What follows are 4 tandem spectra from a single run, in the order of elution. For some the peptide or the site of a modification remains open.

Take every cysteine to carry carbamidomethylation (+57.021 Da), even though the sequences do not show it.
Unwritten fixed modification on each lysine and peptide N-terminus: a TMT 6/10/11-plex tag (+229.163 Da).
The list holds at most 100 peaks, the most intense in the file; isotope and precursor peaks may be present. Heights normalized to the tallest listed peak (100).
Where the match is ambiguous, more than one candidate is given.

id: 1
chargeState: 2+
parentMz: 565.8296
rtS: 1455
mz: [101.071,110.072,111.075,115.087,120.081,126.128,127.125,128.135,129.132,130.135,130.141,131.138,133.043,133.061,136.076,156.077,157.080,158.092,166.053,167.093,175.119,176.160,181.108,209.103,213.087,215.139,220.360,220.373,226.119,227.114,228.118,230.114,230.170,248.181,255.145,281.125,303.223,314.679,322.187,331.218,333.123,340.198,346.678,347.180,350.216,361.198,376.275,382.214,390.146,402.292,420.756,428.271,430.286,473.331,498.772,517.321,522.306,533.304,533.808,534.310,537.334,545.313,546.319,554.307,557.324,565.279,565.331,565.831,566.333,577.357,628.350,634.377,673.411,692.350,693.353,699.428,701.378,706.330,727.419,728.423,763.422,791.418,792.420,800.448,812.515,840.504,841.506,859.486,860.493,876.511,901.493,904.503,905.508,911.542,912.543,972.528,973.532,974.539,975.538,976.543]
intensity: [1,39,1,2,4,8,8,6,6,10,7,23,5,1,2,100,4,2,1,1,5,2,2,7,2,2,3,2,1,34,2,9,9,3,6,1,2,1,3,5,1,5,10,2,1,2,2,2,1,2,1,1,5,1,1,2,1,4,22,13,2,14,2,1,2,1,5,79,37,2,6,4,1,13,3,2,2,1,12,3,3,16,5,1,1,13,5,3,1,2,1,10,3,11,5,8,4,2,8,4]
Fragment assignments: parent++ (565.831), parent++ isotope (566.333), reporter ion (131.138), reporter ion (130.135), tag ion (230.170), reporter ion (126.128), reporter ion (127.125), reporter ion (130.141), reporter ion (128.135), y2-NH3 (255.145), reporter ion (129.132), b2 (430.286), b1 (331.218), y1 (175.119), b4 (634.377), immonium F (120.081), b6 (859.486), b3 (577.357), a2 (402.292), y1-NH3 (158.092), parent-NH3++ (557.324), a1 (303.223), y6 (701.378), y7 (800.448), immonium Q (101.071), y5 (554.307), b6 isotope (860.493)
Peptide candidates:
  TVFGPQPR [85%]
  something unlisted [15%]

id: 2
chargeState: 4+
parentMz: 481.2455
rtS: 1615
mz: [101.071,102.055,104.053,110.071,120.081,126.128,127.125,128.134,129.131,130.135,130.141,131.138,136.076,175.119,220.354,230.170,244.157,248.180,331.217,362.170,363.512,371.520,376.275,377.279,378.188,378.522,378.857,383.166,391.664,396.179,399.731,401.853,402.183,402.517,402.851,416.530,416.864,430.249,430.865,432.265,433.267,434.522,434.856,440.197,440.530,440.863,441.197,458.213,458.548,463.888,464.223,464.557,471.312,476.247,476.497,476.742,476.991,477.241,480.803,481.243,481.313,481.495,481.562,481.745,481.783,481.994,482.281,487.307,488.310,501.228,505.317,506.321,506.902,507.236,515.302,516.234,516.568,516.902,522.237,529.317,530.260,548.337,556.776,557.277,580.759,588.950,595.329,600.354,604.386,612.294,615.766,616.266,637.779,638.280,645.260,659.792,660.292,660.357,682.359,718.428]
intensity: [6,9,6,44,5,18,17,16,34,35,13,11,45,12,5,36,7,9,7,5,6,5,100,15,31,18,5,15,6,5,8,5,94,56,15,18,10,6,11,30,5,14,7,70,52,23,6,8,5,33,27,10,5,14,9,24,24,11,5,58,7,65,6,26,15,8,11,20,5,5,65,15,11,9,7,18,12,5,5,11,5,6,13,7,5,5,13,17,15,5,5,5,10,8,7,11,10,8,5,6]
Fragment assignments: y1 (376.275), parent++++ isotope (481.495), y2 (505.317), parent++++ (481.243), immonium Y (136.076), tag ion (230.170), reporter ion (130.135), reporter ion (129.131), b2 (432.265), parent++++ 2nd isotope (481.745), parent-NH3++++ (476.991), parent-H2O++++ (476.742), y2-H2O (487.307), reporter ion (126.128), reporter ion (127.125), reporter ion (128.134), y1 isotope (377.279), y3 (604.386), y2 isotope (506.321), reporter ion (130.141), y8++ (556.776), b3 (595.329), parent-NH3++++ isotope (477.241), reporter ion (131.138), immonium E (102.055), parent++++ 3rd isotope (481.994), y2-H2O++ (244.157), b1 (331.217), y8++ isotope (557.277), y4 (718.428), immonium Q (101.071), y2-H2O isotope (488.310), b2 isotope (433.267), b4 (682.359), y9-NH3++ (612.294)
Peptide candidates:
  TTYSQGLADNVEK plus a calcium ion in place of two protons (+37.947 Da), site not determined [90%]

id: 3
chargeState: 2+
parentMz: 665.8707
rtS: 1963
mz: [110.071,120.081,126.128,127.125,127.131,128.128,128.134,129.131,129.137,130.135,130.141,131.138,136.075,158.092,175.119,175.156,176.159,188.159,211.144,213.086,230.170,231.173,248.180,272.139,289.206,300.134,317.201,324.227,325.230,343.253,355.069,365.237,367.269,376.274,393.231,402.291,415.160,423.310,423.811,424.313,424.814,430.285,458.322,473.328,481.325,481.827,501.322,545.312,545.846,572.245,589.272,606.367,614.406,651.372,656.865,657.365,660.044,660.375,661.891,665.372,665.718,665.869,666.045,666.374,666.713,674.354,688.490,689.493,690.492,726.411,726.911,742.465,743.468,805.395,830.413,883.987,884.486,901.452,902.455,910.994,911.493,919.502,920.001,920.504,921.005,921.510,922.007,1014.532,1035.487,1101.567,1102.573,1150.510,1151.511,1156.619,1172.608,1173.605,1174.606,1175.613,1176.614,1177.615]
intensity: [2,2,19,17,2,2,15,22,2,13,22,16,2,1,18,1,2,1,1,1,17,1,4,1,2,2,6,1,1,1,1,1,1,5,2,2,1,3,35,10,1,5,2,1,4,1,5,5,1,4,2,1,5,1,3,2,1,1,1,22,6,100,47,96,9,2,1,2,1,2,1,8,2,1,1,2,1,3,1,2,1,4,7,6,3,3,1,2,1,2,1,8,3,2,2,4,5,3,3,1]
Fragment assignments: parent++ (665.869), parent++ isotope (666.374), reporter ion (129.131), reporter ion (130.141), reporter ion (126.128), y1 (175.119), reporter ion (127.125), tag ion (230.170), reporter ion (131.138), reporter ion (128.134), reporter ion (130.135), b5 (742.465), b1 (317.201), b4 (614.406), b3 (501.322), b2 (430.285), y4-NH3 (572.245), parent-H2O++ (656.865), y7 (901.452), a2 (402.291), y4 (589.272), b8 (1156.619), a1 (289.206), parent-H2O++ isotope (657.365), reporter ion (127.131), y8 (1014.532), reporter ion (129.137), b5 isotope (743.468), reporter ion (128.128), a3 (473.328), tag ion isotope (231.173), y6 (830.413), y7 isotope (902.455), internal-PW[Oxidation]D (415.160), y1-NH3 (158.092)
Peptide candidates:
  SIAIQPW[Oxidation]DR [70%]
  something unlisted [30%]

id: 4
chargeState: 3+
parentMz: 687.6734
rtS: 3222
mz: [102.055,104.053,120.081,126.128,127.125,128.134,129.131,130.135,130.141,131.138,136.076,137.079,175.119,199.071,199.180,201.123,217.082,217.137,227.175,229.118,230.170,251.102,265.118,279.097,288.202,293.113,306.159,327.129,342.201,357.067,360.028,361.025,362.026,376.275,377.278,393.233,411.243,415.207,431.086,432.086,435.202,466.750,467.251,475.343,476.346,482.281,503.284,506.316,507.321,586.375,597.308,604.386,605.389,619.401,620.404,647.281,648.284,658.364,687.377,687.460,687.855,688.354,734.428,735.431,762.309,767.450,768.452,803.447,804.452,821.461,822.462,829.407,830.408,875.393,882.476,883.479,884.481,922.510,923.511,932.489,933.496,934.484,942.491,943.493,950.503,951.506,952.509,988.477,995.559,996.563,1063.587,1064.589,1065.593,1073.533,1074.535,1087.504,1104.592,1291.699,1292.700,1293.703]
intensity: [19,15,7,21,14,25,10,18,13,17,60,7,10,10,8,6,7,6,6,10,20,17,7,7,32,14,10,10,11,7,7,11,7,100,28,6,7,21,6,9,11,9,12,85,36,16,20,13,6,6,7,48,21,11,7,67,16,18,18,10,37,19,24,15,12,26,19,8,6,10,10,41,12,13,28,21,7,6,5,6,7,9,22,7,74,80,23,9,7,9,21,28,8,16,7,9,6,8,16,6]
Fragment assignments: y5 (647.281), b5 (829.407), reporter ion (128.134), b6 (942.491), reporter ion (126.128), b2 (503.284), tag ion (230.170), immonium E (102.055), reporter ion (130.135), reporter ion (131.138), b7 (1073.533), y5 isotope (648.284), immonium M (104.053), reporter ion (127.125), y7 (875.393), reporter ion (130.141), b5 isotope (830.408), y6 (762.309), y3 (435.202), y1 (175.119), reporter ion (129.131), y2 (306.159), y8 (988.477), b6 isotope (943.493), b7 isotope (1074.535)
Peptide candidates:
  ICPNDLMILDPDEMR [99%]

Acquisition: The analysed material came from Oceanidesulfovibrio marinus. Conditions of this sample: run type: fraction series; strain: CS1; material: cells. Proteins were digested with trypsin. Fragmentation by HCD; spectra measured on Q Exactive Plus.